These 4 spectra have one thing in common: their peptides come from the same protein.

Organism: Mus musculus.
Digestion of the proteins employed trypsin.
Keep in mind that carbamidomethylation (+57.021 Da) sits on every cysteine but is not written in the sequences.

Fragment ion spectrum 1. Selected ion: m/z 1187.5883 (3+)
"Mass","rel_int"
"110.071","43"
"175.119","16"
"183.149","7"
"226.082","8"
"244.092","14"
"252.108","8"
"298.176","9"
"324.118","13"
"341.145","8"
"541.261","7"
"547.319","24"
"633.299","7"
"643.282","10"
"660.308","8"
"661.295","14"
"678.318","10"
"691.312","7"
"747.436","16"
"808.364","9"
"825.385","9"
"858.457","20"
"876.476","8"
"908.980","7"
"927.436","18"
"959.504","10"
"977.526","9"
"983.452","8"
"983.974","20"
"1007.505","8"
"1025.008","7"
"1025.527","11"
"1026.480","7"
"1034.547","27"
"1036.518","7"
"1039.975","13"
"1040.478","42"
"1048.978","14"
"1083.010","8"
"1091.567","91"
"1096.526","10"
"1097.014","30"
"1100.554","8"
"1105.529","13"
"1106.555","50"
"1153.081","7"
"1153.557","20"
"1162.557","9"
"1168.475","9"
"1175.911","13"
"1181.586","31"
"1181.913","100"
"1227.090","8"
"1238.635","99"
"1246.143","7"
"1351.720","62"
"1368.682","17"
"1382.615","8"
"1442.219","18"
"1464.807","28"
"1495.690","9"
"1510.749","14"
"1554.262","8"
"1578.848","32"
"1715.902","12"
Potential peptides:
1. QDPLSHFNMDTLLMTTHNLLFGGTETVGTTLR, probability 0.99
Labelled peaks: 110.071: H immonium, 175.119: y1, 226.082: b2-H2O, 244.092: b2, 252.108: internal HN, 298.176: internal PLS, 324.118: b3-NH3, 341.145: b3, 541.261: b5, 547.319: y5, 660.308: b6-H2O, 661.295: b6-NH3, 678.318: b6, 691.312: b12-H2O(2+), 747.436: y7, 808.364: b7-NH3, 825.385: b7, 858.457: y16(2+), 876.476: y8, 908.980: y17(2+), 959.504: y18(2+), 977.526: y9, 983.452: b17-NH3(2+), 1034.547: y10, 1039.975: b18-H2O(2+), 1048.978: b18(2+), 1091.567: y11, 1097.014: b19-NH3(2+), 1105.529: b19(2+), 1106.555: y30(3+), 1153.557: b20-NH3(2+), 1168.475: b10-NH3, 1181.586: p-H2O(3+), 1181.913: p-NH3(3+), 1227.090: b21-NH3(2+), 1238.635: y12, 1246.143: y23(2+), 1351.720: y13, 1368.682: y25(2+), 1382.615: b12-NH3, 1442.219: y26(2+), 1464.807: y14, 1495.690: b13-NH3, 1510.749: y27(2+), 1554.262: y28(2+), 1578.848: y15, 1715.902: y16

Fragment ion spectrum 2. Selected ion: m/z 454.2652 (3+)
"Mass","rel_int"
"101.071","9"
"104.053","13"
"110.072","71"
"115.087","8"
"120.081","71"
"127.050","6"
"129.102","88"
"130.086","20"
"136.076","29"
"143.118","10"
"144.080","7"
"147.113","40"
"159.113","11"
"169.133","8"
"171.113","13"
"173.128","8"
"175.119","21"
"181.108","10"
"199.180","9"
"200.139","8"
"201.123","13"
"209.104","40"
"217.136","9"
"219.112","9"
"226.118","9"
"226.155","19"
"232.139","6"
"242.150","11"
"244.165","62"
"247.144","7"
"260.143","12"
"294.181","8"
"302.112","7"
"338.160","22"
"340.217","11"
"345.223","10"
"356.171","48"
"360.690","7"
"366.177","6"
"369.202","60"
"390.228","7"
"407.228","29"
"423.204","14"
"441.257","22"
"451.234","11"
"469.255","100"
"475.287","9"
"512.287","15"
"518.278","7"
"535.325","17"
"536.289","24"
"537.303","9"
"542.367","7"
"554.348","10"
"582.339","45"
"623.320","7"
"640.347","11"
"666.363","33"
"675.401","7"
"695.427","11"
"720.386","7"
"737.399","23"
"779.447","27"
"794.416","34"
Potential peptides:
1. HAFLILMKYPK, probability 0.99
Labelled peaks: 104.053: M immonium, 110.072: H immonium, 120.081: F immonium, 129.102: y1-H2O, 130.086: y1-NH3, 136.076: Y immonium, 147.113: y1, 181.108: a2, 209.104: b2, 219.112: internal AF, 226.155: y2-H2O, 244.165: y2, 260.143: internal MK, 338.160: b3-H2O, 356.171: b3, 390.228: y6(2+), 407.228: y3, 423.204: internal MKY, 441.257: a4, 469.255: b4, 535.325: y4, 536.289: internal LMKY, 554.348: a5, 582.339: b5, 666.363: y5, 695.427: b6, 779.447: y6
Probable second peptide in the scan: LGPQAFFK [z=2] - 171.113: b2, 294.181: y2, 512.287: y4, 640.347: y5, 737.399: y6, 794.416: y7

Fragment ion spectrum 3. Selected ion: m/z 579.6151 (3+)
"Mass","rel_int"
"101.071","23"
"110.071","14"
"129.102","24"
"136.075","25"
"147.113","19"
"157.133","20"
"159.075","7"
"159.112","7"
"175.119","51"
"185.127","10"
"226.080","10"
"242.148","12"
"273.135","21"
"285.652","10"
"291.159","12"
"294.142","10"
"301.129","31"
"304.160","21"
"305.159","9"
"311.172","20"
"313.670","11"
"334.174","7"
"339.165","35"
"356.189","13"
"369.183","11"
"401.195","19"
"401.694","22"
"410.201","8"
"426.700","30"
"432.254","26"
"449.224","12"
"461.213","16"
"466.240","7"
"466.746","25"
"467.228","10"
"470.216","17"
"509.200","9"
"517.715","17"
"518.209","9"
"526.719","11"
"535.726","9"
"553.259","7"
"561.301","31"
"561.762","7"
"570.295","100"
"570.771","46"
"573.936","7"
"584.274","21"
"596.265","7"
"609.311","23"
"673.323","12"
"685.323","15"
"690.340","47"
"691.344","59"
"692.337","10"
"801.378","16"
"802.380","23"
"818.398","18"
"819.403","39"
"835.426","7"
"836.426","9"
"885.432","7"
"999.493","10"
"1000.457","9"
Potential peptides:
1. SVREHQDSLDPNSPR, probability 0.99
Labelled peaks: 101.071: Q immonium, 110.071: H immonium, 159.112: a2, 175.119: y1, 285.652: y5(2+), 305.159: b5(2+), 369.183: b6(2+), 426.700: b7(2+), 461.213: b8-H2O(2+), 470.216: b8(2+), 570.295: y5, 573.936: p-NH3(3+), 584.274: b10(2+), 609.311: b5, 685.323: y6, 885.432: y8, 1000.457: y9

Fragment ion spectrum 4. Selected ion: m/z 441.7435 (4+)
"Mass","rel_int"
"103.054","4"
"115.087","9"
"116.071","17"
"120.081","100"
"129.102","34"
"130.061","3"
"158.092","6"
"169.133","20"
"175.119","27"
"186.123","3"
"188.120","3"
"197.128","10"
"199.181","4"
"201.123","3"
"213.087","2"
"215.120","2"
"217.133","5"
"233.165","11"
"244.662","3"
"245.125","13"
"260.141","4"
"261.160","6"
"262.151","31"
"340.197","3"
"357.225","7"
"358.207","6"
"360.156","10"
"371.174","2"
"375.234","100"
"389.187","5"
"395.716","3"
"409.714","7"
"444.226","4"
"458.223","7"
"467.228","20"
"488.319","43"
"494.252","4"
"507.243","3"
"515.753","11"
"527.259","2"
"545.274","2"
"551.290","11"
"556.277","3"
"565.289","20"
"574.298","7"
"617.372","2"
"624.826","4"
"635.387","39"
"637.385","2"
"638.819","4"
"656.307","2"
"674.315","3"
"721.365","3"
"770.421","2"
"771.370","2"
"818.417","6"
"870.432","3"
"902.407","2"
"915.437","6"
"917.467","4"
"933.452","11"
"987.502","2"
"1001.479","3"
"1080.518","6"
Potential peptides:
1. KMEGKPFDPVFILSR, probability 0.99
Labelled peaks: 120.081: F immonium, 158.092: y1-NH3, 169.133: internal PV-CO, 175.119: y1, 186.123: internal GK, 188.120: y3(2+), 197.128: internal PV, 201.123: internal LS, 213.087: internal DP, 233.165: internal FI-CO, 244.662: y4(2+), 245.125: y2-NH3, 260.141: b2, 261.160: internal FI, 262.151: y2, 357.225: y3-H2O, 358.207: y3-NH3, 360.156: internal PFD, 371.174: b3-H2O, 375.234: y3, 389.187: b3, 409.714: b7(2+), 458.223: b8-H2O(2+), 467.228: b8(2+), 488.319: y4, 507.243: b9-NH3(2+), 515.753: b9(2+), 556.277: b10-H2O(2+), 565.289: b10(2+), 574.298: b5, 617.372: y5-H2O, 635.387: y5, 638.819: b11(2+), 818.417: b7, 915.437: b8-H2O, 933.452: b8

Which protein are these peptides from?
Cytochrome P450 2F2 (Cyp2f2, P33267).

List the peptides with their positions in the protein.
KMEGKPFDPVFILSR (159-173), SVREHQDSLDPNSPR (248-262), QDPLSHFNMDTLLMTTHNLLFGGTETVGTTLR (277-308), HAFLILMKYPK (309-319).

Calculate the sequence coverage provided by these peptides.
The sequence coverage is 73 of 491 residues, equal to 15%.